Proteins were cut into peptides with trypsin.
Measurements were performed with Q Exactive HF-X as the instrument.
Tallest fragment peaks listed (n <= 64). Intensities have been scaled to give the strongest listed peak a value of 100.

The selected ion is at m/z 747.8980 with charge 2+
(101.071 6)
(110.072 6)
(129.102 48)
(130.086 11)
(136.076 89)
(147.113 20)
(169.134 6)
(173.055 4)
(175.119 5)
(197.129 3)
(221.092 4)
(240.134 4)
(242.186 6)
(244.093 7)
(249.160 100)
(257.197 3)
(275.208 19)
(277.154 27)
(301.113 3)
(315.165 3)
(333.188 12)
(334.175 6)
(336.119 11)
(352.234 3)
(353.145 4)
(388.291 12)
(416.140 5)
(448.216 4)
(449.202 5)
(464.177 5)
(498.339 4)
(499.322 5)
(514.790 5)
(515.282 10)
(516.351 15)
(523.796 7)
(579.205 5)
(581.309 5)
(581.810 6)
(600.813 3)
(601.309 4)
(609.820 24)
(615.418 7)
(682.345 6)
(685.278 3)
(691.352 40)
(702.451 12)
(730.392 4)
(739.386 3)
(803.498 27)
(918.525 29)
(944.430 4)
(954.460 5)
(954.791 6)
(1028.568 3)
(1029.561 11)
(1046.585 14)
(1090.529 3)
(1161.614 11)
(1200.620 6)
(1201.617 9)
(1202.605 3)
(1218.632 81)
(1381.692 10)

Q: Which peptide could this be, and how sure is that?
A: IYGN[Deamidated]QDTSVQLKK
How sure: 0.99

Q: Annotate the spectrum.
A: imm Q (101.071), y(1)-H2O+ (129.102), y(1)-NH3+ (130.086), imm Y (136.076), y(1)+ (147.113), int(GN[Deamidated]) (173.055), int(YG) (221.092), int(LK) (242.186), int(N[Deamidated]Q) (244.093), a(2)+ (249.160), y(2)-H2O+ (257.197), y(2)+ (275.208), b(2)+ (277.154), int(GN[Deamidated]Q) (301.113), int(SVQ) (315.165), b(3)+ (334.175), int(YGN[Deamidated]) (336.119), y(3)+ (388.291), int(GN[Deamidated]QD) (416.140), b(4)+ (449.202), int(YGN[Deamidated]Q) (464.177), y(4)-H2O+ (498.339), y(4)-NH3+ (499.322), y(9)-H2O++ (514.790), y(9)-NH3++ (515.282), y(4)+ (516.351), y(9)++ (523.796), y(10)++ (581.309), y(10)++ M+1 (581.810), y(11)-H2O++ (600.813), y(11)-NH3++ (601.309), y(11)++ (609.820), y(5)+ (615.418), y(12)-H2O++ (682.345), y(12)++ (691.352), y(6)+ (702.451), precursor-NH3++ (739.386), y(7)+ (803.498), y(8)+ (918.525), y(9)-H2O+ (1028.568), y(9)-NH3+ (1029.561), y(9)+ (1046.585), y(10)+ (1161.614), y(11)-H2O+ (1200.620), y(11)+ (1218.632), y(12)+ (1381.692)

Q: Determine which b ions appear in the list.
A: b2, b3 and b4.